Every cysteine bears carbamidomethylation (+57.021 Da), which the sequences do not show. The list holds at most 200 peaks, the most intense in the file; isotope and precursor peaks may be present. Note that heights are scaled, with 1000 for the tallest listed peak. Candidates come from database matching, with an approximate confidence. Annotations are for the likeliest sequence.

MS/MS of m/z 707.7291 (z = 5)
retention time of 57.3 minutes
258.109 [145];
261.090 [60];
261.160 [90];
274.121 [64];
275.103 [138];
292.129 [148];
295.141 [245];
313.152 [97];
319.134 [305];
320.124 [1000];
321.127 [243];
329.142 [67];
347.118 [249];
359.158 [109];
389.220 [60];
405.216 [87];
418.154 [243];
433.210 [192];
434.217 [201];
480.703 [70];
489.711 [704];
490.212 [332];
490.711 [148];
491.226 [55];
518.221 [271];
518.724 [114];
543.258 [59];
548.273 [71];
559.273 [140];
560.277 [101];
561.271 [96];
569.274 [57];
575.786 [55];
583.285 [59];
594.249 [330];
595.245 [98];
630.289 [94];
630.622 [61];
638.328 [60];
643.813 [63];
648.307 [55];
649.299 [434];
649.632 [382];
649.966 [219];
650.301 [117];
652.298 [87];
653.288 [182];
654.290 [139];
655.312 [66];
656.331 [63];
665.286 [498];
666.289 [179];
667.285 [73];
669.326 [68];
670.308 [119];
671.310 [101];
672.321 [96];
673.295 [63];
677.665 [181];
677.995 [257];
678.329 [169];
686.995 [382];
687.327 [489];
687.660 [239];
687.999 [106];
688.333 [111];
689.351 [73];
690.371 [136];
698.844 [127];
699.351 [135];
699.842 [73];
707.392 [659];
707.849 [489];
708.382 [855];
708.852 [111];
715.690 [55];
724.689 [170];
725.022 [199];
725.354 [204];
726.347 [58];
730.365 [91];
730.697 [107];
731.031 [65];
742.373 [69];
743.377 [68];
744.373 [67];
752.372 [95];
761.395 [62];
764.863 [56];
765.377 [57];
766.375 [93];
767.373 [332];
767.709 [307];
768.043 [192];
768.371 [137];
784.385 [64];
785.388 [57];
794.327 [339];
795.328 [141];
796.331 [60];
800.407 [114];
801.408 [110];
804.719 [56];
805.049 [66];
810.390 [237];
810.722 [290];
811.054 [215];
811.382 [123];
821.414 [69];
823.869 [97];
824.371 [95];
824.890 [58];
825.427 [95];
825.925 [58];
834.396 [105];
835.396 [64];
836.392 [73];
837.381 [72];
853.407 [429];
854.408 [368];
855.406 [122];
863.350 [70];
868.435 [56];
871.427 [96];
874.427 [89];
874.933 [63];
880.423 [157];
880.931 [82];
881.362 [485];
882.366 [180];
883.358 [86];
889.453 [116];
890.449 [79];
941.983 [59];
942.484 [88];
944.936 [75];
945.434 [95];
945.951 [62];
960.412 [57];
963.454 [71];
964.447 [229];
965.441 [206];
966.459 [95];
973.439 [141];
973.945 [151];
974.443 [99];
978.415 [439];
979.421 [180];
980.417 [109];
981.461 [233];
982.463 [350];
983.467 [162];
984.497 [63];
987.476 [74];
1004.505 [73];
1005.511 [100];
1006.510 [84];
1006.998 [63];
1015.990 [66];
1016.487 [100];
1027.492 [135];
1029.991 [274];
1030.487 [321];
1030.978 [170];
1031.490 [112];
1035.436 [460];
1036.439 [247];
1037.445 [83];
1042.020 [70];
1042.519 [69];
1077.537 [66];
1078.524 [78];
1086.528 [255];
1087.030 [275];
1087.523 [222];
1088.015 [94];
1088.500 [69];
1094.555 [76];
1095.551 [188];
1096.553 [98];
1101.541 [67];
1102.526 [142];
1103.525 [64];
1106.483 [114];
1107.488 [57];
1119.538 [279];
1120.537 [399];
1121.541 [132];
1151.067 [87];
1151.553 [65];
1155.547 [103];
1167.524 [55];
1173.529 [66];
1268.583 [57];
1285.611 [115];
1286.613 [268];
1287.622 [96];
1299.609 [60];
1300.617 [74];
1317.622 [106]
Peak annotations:
434.217 y3
594.249 y4
665.286 y5
794.327 y6
881.362 y7
978.415 y8
489.711 y8++
1035.436 y9
518.221 y9++
1106.483 y10
1300.617 y23++
347.118 b2
418.154 b3
823.869 b14++
944.936 b16++
630.289 b16+++
973.439 b17++
649.299 b17+++
1029.991 b18++
686.995 b18+++
1086.528 b19++
724.689 b19+++
767.373 b20+++
810.390 b21+++
863.350 y7-H2O
960.412 y8-H2O
480.703 y8-H2O++
673.295 y12-H2O++
964.447 b17-H2O++
258.109 int(QE)
313.152 int(AGPS)
490.212 y8++ M+1
490.711 y8++ M+2
518.724 y9++ M+1
630.622 b16+++ M+1
649.632 b17+++ M+1
649.966 b17+++ M+2
650.301 b17+++ M+3
666.289 y5 M+1
687.327 b18+++ M+1
687.660 b18+++ M+2
687.999 b18+++ M+3
725.022 b19+++ M+1
725.354 b19+++ M+2
767.709 b20+++ M+1
768.043 b20+++ M+2
768.371 b20+++ M+3
795.328 y6 M+1
796.331 y6 M+2
810.722 b21+++ M+1
811.054 b21+++ M+2
811.382 b21+++ M+3
824.371 b14++ M+1
882.366 y7 M+1
945.434 b16++ M+1
973.945 b17++ M+1
974.443 b17++ M+2
979.421 y8 M+1
980.417 y8 M+2
1030.487 b18++ M+1
1036.439 y9 M+1
1037.445 y9 M+2
1087.030 b19++ M+1
1087.523 b19++ M+2
1107.488 y10 M+1
Matches:
1. CWAPHPADRPSFSHLEGLLQEAGPSEACCVR, probability 99%
Theoretical neutral mass: 3533.6027 Da; Precursor mass error: +1.8 ppm; Cleavages seen: 17 of 30; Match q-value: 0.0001; Species: Homo sapiens

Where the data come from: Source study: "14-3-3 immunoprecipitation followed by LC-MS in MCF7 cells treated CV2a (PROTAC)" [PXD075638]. The sample was sourced from Homo sapiens. Enzyme: trypsin. Instrument = Orbitrap Exploris 480; fragmentation = HCD.